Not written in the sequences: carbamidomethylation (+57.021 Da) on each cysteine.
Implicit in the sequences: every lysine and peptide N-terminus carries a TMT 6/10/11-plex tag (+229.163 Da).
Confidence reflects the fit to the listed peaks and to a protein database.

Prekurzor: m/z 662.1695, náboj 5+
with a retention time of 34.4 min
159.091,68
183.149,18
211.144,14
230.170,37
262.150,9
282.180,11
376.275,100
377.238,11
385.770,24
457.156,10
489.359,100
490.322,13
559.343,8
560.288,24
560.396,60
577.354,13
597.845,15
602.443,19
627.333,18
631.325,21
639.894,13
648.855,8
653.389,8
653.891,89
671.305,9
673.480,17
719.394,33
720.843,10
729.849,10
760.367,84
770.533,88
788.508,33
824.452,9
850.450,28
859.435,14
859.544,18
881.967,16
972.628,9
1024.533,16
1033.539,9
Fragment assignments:
- y1, 376.275
- y2, 489.359
- y3, 560.396
- y4, 673.480
- y5, 770.533
- y5²⁺, 385.770
- b1, 377.238
- b2, 490.322
- b3, 577.354
- b6, 850.450
- b8²⁺, 653.891
- b11²⁺, 824.452
- b12²⁺, 881.967
- b15²⁺, 1033.539
- b3-H2O, 559.343
- b15-H2O²⁺, 1024.533
- internal PL-CO, 183.149
- internal PL, 211.144
- internal PLA, 282.180
- internal PEDD, 457.156
- immonium W, 159.091
- cleaved tag, 230.170
Top candidate: FLSTGDVKPEDDTTTWWVPLALK, 99%
Formula: C146[13C]12H243N30[15N]3O43
Monoisotopic mass: 3305.8156 Da
Precursor mass error: -1.4 ppm
Explained intensity: 68%
Backbone bonds with an ion: 13 of 22
From protein: Aminopeptidase (CTHT_0020550, G0S3C8)
Organism: Chaetomium thermophilum
Probable co-eluting peptide: SQDAEVGDGTTSVVVLAGEILK (4+), giving b3 560.288, y3 602.443, b4 631.325, b5 760.367, y5 788.508, b6 859.435, y6 859.544, y7 972.628

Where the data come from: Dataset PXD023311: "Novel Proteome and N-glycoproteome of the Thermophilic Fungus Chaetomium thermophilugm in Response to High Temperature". The analysed material came from Thermochaetoides thermophila. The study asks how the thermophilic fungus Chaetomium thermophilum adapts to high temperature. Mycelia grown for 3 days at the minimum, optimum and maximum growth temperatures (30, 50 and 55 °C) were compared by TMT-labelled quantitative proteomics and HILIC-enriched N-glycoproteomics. Recorded for this sample: strain: CGMCC 3.17990; material: mycelium; medium: CCM medium; time: 3 days growth; temperature: 30, 50 and 55 °C mixed in one TMT set; fraction: 13. Cleavage enzyme: trypsin. The instrument in this experiment was Q Exactive Plus; ions were fragmented by HCD.